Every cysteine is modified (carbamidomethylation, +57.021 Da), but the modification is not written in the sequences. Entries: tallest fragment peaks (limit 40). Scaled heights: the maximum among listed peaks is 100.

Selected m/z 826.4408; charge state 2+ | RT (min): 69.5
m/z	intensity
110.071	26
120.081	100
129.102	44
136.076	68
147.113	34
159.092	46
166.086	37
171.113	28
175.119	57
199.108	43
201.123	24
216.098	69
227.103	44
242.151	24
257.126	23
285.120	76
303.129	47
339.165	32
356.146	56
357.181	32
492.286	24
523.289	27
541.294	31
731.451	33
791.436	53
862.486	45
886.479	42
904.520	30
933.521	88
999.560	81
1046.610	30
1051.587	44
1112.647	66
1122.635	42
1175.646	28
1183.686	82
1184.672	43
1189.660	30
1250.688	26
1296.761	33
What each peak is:
y1 147.113
y4 492.286
y7 791.436
y8 904.520
y9 1051.587
y10 1122.635
y11 1250.688
b2 216.098
b3 303.129
y1-H2O 129.102
b3-H2O 285.120
immonium F 120.081
Candidates, best first:
1. TNSVQAFLGLEMLTK: confident
PTMs: none; Molecular formula: C73H122N18O23S; Calculated mass: 1650.8651 Da; Mass error: +1.2 ppm; Intensity explained: 33%; Bond coverage: 9 of 14; Source protein: Synaptojanin-1 (SYNJ1, A0A5F9CCT6); Location: 430-444; Measured neutral mass: 1650.867 Da; Stretches of unproven order: T1-N2, G9-E11, M12-T14
Probable second peptide in the scan: YSPEEIAMATVTALR (2+), giving y1 175.119, y8 862.486, y9 933.521, y10 1046.610, y11 1175.646

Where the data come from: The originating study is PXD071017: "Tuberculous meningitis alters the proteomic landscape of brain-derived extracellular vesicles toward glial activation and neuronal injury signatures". The biological material was derived from Oryctolagus cuniculus. Experimental condition: material: brain-derived extracellular vesicles. Digested with trypsin. Analysis was carried out on Orbitrap Exploris 240.